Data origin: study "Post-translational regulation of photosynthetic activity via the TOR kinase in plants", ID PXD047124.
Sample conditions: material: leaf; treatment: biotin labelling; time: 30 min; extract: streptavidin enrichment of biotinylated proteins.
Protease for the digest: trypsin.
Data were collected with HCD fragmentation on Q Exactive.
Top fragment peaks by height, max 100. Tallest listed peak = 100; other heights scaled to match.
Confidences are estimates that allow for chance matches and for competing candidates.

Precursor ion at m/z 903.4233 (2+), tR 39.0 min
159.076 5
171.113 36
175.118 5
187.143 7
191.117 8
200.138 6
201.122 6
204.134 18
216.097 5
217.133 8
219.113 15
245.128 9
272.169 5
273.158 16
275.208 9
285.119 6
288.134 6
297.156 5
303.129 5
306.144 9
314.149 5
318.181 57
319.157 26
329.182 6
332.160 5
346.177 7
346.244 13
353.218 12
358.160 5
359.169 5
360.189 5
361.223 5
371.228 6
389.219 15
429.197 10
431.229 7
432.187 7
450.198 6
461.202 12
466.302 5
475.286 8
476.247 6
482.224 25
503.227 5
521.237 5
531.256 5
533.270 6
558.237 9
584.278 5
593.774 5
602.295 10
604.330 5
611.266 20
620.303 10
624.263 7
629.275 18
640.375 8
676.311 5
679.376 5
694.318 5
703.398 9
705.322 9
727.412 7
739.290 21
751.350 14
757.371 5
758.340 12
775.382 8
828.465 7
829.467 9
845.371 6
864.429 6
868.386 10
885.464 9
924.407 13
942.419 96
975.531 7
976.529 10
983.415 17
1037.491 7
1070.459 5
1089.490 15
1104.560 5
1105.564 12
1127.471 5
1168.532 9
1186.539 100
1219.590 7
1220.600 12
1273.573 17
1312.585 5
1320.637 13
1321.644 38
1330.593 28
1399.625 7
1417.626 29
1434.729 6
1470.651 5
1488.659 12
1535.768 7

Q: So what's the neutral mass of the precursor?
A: Subtract 1.00728 from the m/z and multiply the result by 2: 1804.832 Da.

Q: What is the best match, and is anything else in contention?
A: AVFASGSPFPSFEYN[Deamidated]GK (0.99)

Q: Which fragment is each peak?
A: {"159.076": "int AS", "171.113": "b2", "191.117": "int FA-CO", "204.134": "y2", "216.097": "int ASG", "217.133": "int PF-CO", "219.113": "int FA", "245.128": "int PF", "288.134": "int FAS-H2O", "303.129": "int ASGS", "306.144": "int FAS", "314.149": "int SPF-H2O", "318.181": "b3", "319.157": "y3", "332.160": "int SPF", "361.223": "a4", "389.219": "b4", "461.202": "int PSFE", "476.247": "b5", "482.224": "y4", "533.270": "b6", "593.774": "y10++", "602.295": "b7-H2O", "611.266": "y5", "620.303": "b7", "624.263": "int PSFEY", "705.322": "int PFPSFE", "739.290": "int PSFEYN[Deamidated]", "758.340": "y6", "845.371": "y7", "864.429": "b9", "924.407": "y8-H2O", "942.419": "y8", "1089.490": "y9", "1168.532": "y10-H2O", "1186.539": "y10", "1273.573": "y11", "1312.585": "y12-H2O", "1330.593": "y12", "1399.625": "y13-H2O", "1417.626": "y13", "1470.651": "y14-H2O", "1488.659": "y14"}

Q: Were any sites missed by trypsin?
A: No, none.

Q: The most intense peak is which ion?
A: The signal at m/z 1186.539 corresponds to y10, namely the last 10 residues (PFPSFEYNGK), charge 1+.

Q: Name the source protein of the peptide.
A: Malic enzyme (LOC104228983, A0A1U7WMN8, Nicotiana sylvestris), residues 467 to 483; the same sequence is also encoded elsewhere (other genes: 1).

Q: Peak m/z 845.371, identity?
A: What appears at m/z 845.371 is y7, namely the last 7 residues (SFEYNGK), charge 1+.